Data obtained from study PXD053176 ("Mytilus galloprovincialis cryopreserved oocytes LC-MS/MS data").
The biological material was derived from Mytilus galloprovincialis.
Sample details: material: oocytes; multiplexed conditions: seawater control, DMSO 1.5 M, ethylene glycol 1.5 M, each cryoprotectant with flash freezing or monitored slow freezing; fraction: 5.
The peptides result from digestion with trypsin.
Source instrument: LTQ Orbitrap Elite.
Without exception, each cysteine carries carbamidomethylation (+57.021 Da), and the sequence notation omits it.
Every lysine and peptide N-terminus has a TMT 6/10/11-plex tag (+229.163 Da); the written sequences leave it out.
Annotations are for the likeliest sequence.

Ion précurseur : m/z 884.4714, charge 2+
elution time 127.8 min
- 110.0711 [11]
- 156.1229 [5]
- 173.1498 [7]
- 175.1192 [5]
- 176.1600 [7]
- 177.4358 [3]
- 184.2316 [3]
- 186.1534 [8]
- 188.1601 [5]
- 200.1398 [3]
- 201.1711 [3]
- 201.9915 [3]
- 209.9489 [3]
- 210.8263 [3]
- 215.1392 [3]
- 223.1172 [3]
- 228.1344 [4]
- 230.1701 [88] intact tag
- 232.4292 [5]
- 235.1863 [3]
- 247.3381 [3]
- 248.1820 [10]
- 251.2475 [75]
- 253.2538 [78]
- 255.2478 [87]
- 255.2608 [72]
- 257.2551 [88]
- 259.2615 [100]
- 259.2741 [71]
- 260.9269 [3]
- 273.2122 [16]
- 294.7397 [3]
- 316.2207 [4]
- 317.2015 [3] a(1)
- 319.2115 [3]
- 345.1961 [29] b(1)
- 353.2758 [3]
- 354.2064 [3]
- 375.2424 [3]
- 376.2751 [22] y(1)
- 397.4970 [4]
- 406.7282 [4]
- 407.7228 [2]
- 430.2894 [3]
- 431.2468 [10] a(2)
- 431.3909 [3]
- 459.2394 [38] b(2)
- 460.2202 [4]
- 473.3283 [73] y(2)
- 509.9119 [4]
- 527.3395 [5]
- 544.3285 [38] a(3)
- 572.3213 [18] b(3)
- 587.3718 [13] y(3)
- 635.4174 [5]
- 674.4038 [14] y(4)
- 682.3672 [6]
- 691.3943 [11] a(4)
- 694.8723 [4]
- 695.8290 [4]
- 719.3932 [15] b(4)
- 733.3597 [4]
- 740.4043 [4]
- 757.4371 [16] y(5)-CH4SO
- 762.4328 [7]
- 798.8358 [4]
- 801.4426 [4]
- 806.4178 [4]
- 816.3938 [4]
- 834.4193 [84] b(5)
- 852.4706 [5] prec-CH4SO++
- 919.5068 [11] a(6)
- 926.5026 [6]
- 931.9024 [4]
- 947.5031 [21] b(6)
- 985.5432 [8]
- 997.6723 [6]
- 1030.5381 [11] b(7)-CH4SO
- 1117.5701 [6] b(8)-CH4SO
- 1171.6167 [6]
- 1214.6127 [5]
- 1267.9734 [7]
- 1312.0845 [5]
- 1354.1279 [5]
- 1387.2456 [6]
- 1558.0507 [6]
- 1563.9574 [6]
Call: DNLFDLM(+15.99)SNPK [99%]
Modified residues: oxidation on M7
Chemical formula: C72[13C]8H128N16[15N]2O24S
Calculated monoisotopic mass: 1766.9279 Da
Precursor mass error: +0.2 ppm
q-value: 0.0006
Protein's organism: Mytilus galloprovincialis
Neutral mass: 1766.928 Da